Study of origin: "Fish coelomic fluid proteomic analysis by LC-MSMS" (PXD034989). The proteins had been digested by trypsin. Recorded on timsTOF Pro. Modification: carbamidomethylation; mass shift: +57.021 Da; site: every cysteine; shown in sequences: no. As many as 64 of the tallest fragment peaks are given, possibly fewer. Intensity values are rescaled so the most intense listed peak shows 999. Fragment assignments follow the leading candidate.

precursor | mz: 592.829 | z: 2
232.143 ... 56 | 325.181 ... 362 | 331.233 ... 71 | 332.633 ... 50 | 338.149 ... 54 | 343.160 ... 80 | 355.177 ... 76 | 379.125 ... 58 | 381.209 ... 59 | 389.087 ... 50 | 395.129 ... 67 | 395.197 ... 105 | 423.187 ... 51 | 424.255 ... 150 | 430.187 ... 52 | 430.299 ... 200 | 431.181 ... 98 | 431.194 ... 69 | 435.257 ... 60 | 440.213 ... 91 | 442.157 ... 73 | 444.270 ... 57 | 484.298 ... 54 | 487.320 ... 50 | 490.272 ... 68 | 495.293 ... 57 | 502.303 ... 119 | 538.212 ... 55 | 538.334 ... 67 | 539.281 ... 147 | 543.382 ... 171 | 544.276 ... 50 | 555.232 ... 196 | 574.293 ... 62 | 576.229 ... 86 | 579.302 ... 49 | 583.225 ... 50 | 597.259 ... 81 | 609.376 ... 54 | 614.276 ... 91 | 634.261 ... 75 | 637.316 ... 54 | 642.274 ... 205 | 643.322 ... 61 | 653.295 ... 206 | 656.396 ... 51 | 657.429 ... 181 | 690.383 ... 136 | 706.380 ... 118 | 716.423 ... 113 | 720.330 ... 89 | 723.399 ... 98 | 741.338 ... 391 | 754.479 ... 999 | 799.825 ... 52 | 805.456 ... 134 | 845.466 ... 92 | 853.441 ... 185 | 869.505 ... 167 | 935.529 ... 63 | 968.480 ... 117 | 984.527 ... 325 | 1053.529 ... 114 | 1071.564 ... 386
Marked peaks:
  331.233 y3 +IAK
  430.299 y4 +V
  543.382 y5 +I
  657.429 y6 +N
  754.479 y7 +P
  869.505 y8 +D
  435.257 y8^2+
  984.527 y9 +D
  1071.564 y10 +S
  431.181 b4
  642.274 b6 +PN
  614.276 a6
  424.255 internal-PNIV
  440.213 internal-DPNI
  442.157 internal-DDPN
Interpretation: LSDDPNIVIAK
Certainty: near certain
Alternative assignments: none found
Modifications: none; Elemental formula: C52H89N13O18; Monoisotopic mass: 1183.6449 Da; Matched intensity: 41%; Bond coverage: 8 of 10